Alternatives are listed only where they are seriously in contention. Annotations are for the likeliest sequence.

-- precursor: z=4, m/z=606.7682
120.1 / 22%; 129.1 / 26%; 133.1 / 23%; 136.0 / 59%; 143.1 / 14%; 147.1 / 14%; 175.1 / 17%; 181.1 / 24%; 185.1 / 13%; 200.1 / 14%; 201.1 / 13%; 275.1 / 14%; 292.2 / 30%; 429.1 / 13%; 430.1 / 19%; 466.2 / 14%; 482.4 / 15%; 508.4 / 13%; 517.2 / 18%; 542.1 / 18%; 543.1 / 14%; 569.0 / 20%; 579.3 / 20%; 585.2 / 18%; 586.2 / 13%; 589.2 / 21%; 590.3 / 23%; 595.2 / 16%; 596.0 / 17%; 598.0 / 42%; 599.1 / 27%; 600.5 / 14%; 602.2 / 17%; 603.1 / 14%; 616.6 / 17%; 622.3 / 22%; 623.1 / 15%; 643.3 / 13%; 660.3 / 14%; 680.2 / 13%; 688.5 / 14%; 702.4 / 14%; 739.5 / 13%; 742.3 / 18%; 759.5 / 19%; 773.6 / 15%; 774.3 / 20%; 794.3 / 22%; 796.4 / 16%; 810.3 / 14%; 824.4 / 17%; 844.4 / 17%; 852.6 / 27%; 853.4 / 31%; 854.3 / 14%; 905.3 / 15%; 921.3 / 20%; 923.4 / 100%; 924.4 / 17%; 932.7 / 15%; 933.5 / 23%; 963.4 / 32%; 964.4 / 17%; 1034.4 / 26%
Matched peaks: [(923.4, "b16++"), (963.4, "y8"), (120.1, "imm(F)"), (579.3, "y4"), (430.1, "b4-NH3"), (824.4, "y13++"), (175.1, "y1"), (964.4, "y8 13C"), (482.4, "y8++"), (643.3, "y10++")]
Likeliest peptide: QTC[+57.0215]GLC[+57.0215]GTFNH[+57.0215]QPGDDFEKR (doubtful, 35%)
Measured neutral mass: 2423.044 Da

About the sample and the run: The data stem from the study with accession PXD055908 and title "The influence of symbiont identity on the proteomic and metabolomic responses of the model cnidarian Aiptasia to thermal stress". Species sampled: Exaiptasia diaphana. Proteins were proteolysed with trypsin. The peptide ions were fragmented by HCD; the mass spectrometer was Orbitrap Fusion Lumos. Fragments were measured at unit resolution, so match them within 0.5 m/z.